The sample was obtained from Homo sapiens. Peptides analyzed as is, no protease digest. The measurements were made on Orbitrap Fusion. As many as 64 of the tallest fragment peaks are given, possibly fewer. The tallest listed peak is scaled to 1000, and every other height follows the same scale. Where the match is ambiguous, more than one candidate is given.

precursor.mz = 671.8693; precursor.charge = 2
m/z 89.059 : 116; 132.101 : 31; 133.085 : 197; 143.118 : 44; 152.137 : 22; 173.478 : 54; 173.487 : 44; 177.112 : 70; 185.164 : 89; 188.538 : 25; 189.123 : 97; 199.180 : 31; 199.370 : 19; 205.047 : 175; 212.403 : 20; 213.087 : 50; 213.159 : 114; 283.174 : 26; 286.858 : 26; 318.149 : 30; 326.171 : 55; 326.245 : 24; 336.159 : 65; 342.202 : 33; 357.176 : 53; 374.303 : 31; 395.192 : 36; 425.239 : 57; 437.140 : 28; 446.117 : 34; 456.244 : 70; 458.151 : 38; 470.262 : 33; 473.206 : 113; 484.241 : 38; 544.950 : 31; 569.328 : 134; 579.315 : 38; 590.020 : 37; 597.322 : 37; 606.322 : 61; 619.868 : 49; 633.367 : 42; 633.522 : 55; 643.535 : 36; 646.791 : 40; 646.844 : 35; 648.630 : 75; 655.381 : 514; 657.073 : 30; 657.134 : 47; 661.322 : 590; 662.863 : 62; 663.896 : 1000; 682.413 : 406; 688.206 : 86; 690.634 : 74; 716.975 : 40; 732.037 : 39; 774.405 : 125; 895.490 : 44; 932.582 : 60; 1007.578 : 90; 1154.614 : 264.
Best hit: VIIDQLPDLM[Oxidation]GL - 0.99
Formula: C60H103N13O19S
Theoretical neutral mass: 1341.7214 Da
Precursor error: +2.0 ppm
Explained intensity: 40%
Cleavages seen: 7 of 11
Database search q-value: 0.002
Observed mass: 1341.724 Da
Fragment matches:
m/z 89.059 : 116 ?; 132.101 : 31 y1; 133.085 : 197 ?; 143.118 : 44 ?; 152.137 : 22 ?; 173.478 : 54 ?; 173.487 : 44 ?; 177.112 : 70 ?; 185.164 : 89 a2; 188.538 : 25 ?; 189.123 : 97 y2; 199.180 : 31 ?; 199.370 : 19 ?; 205.047 : 175 ?; 212.403 : 20 ?; 213.087 : 50 ?; 213.159 : 114 b2; 283.174 : 26 ?; 286.858 : 26 ?; 318.149 : 30 y3-H2O; 326.171 : 55 int LPD; 326.245 : 24 b3; 336.159 : 65 y3; 342.202 : 33 int IID; 357.176 : 53 int IDQ; 374.303 : 31 ?; 395.192 : 36 ?; 425.239 : 57 ?; 437.140 : 28 ?; 446.117 : 34 ?; 456.244 : 70 ?; 458.151 : 38 ?; 470.262 : 33 int IIDQ; 473.206 : 113 int PDLM[Oxidation]; 484.241 : 38 ?; 544.950 : 31 ?; 569.328 : 134 b5; 579.315 : 38 ?; 590.020 : 37 ?; 597.322 : 37 y6-CH4SO; 606.322 : 61 ?; 619.868 : 49 ?; 633.367 : 42 ?; 633.522 : 55 ?; 643.535 : 36 ?; 646.791 : 40 ?; 646.844 : 35 ?; 648.630 : 75 ?; 655.381 : 514 ?; 657.073 : 30 ?; 657.134 : 47 ?; 661.322 : 590 y6; 662.863 : 62 p-H2O²⁺; 663.896 : 1000 ?; 682.413 : 406 b6; 688.206 : 86 ?; 690.634 : 74 ?; 716.975 : 40 ?; 732.037 : 39 ?; 774.405 : 125 y7; 895.490 : 44 ?; 932.582 : 60 ?; 1007.578 : 90 b9; 1154.614 : 264 b10.